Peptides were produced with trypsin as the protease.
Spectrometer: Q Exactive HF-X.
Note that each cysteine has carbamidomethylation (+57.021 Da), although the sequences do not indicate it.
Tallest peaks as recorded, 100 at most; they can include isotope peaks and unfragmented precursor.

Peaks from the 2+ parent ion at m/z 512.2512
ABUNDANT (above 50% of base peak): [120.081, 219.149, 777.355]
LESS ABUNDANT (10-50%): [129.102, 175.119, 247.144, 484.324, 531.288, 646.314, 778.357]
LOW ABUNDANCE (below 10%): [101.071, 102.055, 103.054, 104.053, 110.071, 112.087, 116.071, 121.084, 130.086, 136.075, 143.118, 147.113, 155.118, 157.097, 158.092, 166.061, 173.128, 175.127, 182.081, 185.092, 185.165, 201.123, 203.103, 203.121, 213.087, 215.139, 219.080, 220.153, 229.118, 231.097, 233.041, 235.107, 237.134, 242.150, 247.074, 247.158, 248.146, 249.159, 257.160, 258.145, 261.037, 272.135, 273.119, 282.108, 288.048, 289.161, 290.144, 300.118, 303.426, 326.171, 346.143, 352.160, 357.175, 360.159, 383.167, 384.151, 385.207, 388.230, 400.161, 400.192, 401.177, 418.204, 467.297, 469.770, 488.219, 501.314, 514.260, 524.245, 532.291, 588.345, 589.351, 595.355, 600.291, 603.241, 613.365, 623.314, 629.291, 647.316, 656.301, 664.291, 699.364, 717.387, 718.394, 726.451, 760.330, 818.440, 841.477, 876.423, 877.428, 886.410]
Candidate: FVMDIQDR 99%
Molecular formula: C44H70N12O14S
Calculated mass: 1022.4855 Da
Error: +2.3 ppm
Intensity explained: 74%
Backbone bonds with an ion: 7 of 7
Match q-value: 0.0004
Measured neutral mass: 1022.488 Da
Order not shown by the fragments: none
Peak identities: 101.07 Q immonium, 104.05 M immonium, 112.09 R-17 immonium, 120.08 F immonium, 121.08 F immonium isotope, 158.09 y_1-17, 175.12 y_1, 201.12 internal DI-28, 219.08 internal MD-28, 219.15 a_2, 220.15 a_2 isotope, 229.12 internal DI, 242.15 internal IQ, 247.07 internal MD, 247.14 b_2, 248.15 b_2 isotope, 272.14 y_2-18, 273.12 y_2-17, 290.14 y_2, 346.14 internal VMD, 357.18 internal DIQ, 360.16 internal MDI, 400.19 y_3-18, 401.18 y_3-17, 418.20 y_3, 488.22 internal MDIQ, 514.26 y_4-17, 531.29 y_4, 532.29 y_4 isotope, 629.29 y_5-17, 646.31 y_5, 647.32 y_5 isotope, 760.33 y_6-17, 777.36 y_6, 778.36 y_6 isotope, 876.42 y_7, 877.43 y_7 isotope